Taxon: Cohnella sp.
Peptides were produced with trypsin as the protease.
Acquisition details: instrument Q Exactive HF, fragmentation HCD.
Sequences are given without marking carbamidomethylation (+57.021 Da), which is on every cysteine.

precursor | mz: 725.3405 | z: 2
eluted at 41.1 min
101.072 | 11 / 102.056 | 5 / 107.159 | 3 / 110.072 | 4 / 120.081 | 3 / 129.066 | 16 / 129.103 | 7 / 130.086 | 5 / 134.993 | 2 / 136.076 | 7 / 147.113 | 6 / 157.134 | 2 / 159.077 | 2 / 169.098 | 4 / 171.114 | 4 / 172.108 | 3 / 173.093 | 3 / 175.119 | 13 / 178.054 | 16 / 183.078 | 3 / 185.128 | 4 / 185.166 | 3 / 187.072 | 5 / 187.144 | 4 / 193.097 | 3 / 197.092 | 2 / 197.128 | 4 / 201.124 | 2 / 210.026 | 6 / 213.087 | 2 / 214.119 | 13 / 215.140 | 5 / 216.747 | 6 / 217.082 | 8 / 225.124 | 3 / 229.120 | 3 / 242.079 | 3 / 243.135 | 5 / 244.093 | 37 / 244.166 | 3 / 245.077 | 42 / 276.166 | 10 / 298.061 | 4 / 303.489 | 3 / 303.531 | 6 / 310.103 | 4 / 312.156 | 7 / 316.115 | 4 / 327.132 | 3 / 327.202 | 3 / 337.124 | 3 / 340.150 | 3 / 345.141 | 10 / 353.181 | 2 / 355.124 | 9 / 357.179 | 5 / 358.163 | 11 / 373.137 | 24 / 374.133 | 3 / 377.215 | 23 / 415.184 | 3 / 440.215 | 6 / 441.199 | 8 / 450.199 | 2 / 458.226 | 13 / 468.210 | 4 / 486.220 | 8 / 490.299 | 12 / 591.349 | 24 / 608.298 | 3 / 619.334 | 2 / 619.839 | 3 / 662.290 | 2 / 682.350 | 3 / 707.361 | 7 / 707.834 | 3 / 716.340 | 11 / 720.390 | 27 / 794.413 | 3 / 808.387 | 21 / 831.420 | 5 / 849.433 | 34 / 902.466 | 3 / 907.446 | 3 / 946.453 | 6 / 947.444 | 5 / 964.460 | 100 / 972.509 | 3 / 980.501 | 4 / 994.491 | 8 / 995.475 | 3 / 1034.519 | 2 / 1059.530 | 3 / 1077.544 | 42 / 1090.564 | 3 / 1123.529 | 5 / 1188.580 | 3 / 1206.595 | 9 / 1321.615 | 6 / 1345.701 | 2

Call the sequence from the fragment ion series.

The uncharged mass of the precursor at m/z 725.3405 (2+) is 1448.666 Da.

y ladder, starting at 19.018 for water plus a proton, read from the C-terminus:
y1 175.119: +156.101 = R
y2 276.166: +101.047 = T
y3 377.215: +101.049 = T
y4 490.299: +113.084 = L/I
y5 591.349: +101.050 = T
y6 720.390: +129.041 = E
y7 849.433: +129.043 = E
y8 964.460: +115.027 = D
y9 1077.544: +113.084 = L/I
y10 1206.595: +129.051 = E
y11 1321.615: +115.020 = D
Whole peptide (MH+) minus the last y ion: 128.06 = a gap (could be Q, or A + G, in either order)

b-ion ladder, read starting at the N-terminus, from a single proton (1.007):
b? 129.066: +128.059 = a gap (could be Q, or A + G, in either order)
b? 244.093: +115.027 = D
b? 373.137: +129.044 = E
b? 486.220: +113.083 = L/I

Sequence with mass gaps: [gap 128.059]DELDEETLTTR. Read L as L or I.

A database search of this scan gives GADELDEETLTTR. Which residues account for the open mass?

128.059 Da is GA, whose residues add up to 128.059.
The whole peptide comes to 1448.663 Da, against 1448.666 measured.

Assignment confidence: 0.99
Fragment ions: 964.460 -> y8, 1077.544 -> y9, 245.077 -> DE internal, 244.093 -> b3, 849.433 -> y7, 720.390 -> y6, 373.137 -> b4, 591.349 -> y5, 377.215 -> y3, 129.066 -> b2, 458.226 -> a5, 175.119 -> y1, 490.299 -> y4, 101.072 -> a2, 358.163 -> DEL internal, 716.340 -> parent-H2O(2+), 345.141 -> a4, 276.166 -> y2, 1206.595 -> y10, 355.124 -> b4-H2O, 217.082 -> DE-CO internal, 486.220 -> b5, 946.453 -> y8-H2O, 1321.615 -> y11, 831.420 -> y7-H2O, 187.072 -> AD internal, 243.135 -> EL internal, 215.140 -> TL internal, 102.056 -> immonium E, 197.128 -> TL-H2O internal, 468.210 -> b5-H2O, 316.115 -> ADE internal, 187.144 -> TL-CO internal, 1188.580 -> y10-H2O, 225.124 -> EL-H2O internal, 1059.530 -> y9-H2O, 340.150 -> DEL-H2O internal, 229.120 -> LD internal, 201.124 -> LD-CO internal, 159.077 -> AD-CO internal